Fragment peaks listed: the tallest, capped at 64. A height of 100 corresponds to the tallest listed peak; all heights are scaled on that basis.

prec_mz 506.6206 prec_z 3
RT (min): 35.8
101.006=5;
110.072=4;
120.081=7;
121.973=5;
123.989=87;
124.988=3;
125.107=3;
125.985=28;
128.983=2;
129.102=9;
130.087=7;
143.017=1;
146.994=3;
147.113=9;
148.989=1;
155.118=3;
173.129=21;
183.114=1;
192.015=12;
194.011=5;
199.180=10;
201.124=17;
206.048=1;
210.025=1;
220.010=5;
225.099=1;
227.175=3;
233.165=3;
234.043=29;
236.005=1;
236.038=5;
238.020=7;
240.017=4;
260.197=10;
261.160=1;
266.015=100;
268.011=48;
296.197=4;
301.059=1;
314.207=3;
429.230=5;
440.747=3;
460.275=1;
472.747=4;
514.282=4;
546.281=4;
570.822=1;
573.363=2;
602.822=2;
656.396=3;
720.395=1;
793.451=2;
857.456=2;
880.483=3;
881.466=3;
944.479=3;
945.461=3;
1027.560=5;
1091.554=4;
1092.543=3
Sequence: LSLIFSHM[Oxidation]LAELK
Probability: 0.95
Also possible: none close
PTMs: oxidation on M8 | Chemical formula: C70H116N16O19S | Monoisotopic mass: 1516.8323 Da | Precursor mass error: +5.0 ppm | Cleavages seen: 10 of 12 | Measured neutral mass: 1516.840 Da | Residues whose order the peaks leave open: L1-S2, A10-E11
Matched peaks:
a2: 173.13
b2: 201.12
y2: 260.20
y1: 147.11
y1-H2O: 129.10
y1-NH3: 130.09
immonium F: 120.08
y9-CH4SO: 1027.56
y7^2: 429.23
y9: 1091.55
y9^2: 546.28
immonium H: 110.07
b3-H2O: 296.20
y9-CH4SO^2: 514.28
y8^2: 472.75
y6-CH4SO: 656.40
y8-CH4SO: 880.48
y8: 944.48
b3: 314.21
y8-CH4SO^2: 440.75
y7: 857.46
y7-CH4SO: 793.45
y5: 573.36
y10^2: 602.82
y10-CH4SO^2: 570.82
y6: 720.40
b2-H2O: 183.11
y4: 460.28

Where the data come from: Organism of origin: Homo sapiens. Sample details: strain: 5-8F nasopharyngeal carcinoma cell line; material: cell lysate; health: nasopharyngeal carcinoma; extract: anti-EphA2 co-immunoprecipitate, SDS-PAGE in-gel tryptic digest. Proteolysis: trypsin. Peptides were fragmented with HCD and the spectra were recorded on Q Exactive.